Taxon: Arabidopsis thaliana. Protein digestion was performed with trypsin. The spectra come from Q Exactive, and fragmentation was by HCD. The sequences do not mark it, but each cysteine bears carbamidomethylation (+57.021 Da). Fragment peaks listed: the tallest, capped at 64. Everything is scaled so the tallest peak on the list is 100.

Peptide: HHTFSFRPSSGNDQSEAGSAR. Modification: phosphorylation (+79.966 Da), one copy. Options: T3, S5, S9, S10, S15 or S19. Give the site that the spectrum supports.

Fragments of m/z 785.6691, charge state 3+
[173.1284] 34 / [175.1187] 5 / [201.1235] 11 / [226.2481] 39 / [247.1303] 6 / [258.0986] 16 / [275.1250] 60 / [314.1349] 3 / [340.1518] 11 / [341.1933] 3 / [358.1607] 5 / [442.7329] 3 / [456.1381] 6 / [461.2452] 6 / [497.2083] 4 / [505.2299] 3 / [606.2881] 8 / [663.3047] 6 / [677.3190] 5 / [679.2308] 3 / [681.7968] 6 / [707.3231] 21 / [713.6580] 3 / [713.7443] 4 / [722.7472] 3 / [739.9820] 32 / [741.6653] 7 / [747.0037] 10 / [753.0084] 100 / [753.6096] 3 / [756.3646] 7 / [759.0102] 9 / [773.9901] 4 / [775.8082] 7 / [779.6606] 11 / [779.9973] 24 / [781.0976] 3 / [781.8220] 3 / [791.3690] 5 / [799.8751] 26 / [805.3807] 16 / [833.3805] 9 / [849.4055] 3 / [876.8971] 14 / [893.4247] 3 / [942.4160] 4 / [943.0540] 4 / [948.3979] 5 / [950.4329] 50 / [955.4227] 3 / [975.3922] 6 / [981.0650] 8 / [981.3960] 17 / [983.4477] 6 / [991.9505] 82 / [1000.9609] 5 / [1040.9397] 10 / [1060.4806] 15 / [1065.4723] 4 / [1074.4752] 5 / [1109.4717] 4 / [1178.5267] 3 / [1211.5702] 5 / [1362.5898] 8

The modification sits at T3, so the peptide is HHT(+79.97)FSFRPSSGNDQSEAGSAR. Compatible with b3 at 456.1381, y17 2+ at 876.8971 and y18 2+ at 950.4329: T3. Not compatible: S5. Checked against y16 2+ at 833.3805, y17 2+ at 876.8971 and y18 2+ at 950.4329: T3 fits, no fit for S9. The observation of y16 2+ at 833.3805, y17 2+ at 876.8971 and y18 2+ at 950.4329 is consistent with T3 and inconsistent with S10.

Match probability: 99%
Ions assigned:
175.1187: y1
247.1303: a2
275.1250: b2
341.1933: int. RPS
358.1607: b3-H3PO4
456.1381: b3
461.2452: y5
497.2083: b7 2+
505.2299: b4-H3PO4
677.3190: y7
681.7968: y14 2+
739.9820: y20 3+
753.0084: prec-H3PO4 3+
775.8082: b13 2+
779.6606: prec-H2O 3+
779.9973: prec-NH3 3+
805.3807: y8
833.3805: y16 2+
876.8971: y17 2+
950.4329: y18 2+
975.3922: b7-H2O
991.9505: y19-H3PO4 2+
1040.9397: y19 2+
1060.4806: y20-H3PO4 2+
1109.4717: y20 2+
1362.5898: y14